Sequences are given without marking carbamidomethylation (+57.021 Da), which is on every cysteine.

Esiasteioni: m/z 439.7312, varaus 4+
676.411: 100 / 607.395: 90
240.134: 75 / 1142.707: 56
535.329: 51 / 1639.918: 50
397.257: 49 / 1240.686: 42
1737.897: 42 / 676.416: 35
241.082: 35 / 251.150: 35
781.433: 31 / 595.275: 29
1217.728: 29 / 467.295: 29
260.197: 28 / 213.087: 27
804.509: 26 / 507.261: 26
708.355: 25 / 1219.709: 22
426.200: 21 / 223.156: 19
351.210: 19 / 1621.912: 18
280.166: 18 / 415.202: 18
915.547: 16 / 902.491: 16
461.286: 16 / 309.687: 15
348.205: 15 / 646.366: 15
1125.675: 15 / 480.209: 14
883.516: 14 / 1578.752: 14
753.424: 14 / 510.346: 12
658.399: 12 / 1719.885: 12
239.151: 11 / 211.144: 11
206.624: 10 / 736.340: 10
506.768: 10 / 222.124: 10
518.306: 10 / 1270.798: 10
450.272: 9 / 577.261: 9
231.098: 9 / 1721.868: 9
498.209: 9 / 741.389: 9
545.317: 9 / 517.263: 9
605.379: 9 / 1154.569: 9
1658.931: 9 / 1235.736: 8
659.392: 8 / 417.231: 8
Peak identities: 231.098 is a2 | 241.082 is b2-H2O | 260.197 is y2 | 348.205 is internal PLH | 397.257 is y3 | 461.286 is internal PLHI | 506.768 is y8-H2O++ | 507.261 is y8-NH3++ | 510.346 is y4 | 595.275 is b5-H2O | 607.395 is y5 | 676.416 is y6-H3PO4 | 708.355 is b6-H2O | 804.509 is y7-H3PO4 | 902.491 is y7 | 1142.707 is y10-H3PO4 | 1240.686 is y10 | 1270.798 is y11-H3PO4
Candidates:
- EEEKPLQKS(ph)PLHIK (almost certain, 99%)
PTMs: phosphorylation on S9
Chemical formula: C75H127N20O26P
Precursor mass error: -0.6 ppm
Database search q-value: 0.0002
From protein: Telomere-associated protein RIF1 (RIF1, Q5UIP0)
Position in protein: 1446-1459
Protein's organism: Homo sapiens
Order taken from the database: E1-K4, P5-Q7, K8-S9, I13-K14

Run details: The sample under study is from Homo sapiens. The protease here was trypsin. The mass spectrometer used for acquisition was Q Exactive HF-X. Fragment peaks have been charge-reduced to 1+ wherever their charge could be determined.